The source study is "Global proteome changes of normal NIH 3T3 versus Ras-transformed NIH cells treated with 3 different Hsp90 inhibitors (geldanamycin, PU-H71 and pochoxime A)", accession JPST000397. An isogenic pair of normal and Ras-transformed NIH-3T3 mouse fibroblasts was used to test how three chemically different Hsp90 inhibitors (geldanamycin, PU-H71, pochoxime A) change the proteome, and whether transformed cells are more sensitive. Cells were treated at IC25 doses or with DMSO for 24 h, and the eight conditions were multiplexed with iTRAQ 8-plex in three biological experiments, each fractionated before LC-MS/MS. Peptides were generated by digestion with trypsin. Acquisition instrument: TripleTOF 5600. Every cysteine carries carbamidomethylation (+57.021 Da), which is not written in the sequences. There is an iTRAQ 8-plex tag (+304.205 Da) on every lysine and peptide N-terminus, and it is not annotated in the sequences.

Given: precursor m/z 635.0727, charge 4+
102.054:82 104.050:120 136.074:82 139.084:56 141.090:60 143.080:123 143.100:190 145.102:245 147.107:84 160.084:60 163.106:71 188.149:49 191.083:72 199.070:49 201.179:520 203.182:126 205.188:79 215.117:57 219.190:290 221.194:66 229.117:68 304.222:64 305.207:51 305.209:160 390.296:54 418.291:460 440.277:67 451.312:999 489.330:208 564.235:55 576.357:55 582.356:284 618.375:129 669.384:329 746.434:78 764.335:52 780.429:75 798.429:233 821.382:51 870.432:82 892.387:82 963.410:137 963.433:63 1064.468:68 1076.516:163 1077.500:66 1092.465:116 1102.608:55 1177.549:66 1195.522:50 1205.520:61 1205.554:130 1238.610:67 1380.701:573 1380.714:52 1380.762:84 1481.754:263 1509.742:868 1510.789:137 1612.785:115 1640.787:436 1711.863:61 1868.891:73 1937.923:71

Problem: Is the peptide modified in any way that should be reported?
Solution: No, none.

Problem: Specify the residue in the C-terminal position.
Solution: Lysine (K)

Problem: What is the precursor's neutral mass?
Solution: Using (m/z − 1.00728) × 4, the mass is 2536.262 Da.

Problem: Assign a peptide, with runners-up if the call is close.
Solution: LAEQAERYDEMVESMK (confidence 99%)

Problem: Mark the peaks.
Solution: 451.312 y1 | 1509.742 b10 | 1380.701 b9 | 418.291 b1 | 1640.787 b11 | 669.384 y3 | 582.356 y2 | 1481.754 a10 | 798.429 y4 | 489.330 b2 | 305.209 intact tag | 618.375 b3 | 104.050 imm M | 1612.785 a11 | 102.054 imm E | 136.074 imm Y | 870.432 b12++ | 746.434 b4 | 780.429 y4-H2O | 1868.891 b13 | 1937.923 b14-H2O | 229.117 int. VE | 1102.608 b7 | 564.235 int. ERYD | 390.296 a1

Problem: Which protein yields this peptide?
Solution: 14-3-3 protein epsilon (Ywhae, P62259), residues 13 to 28.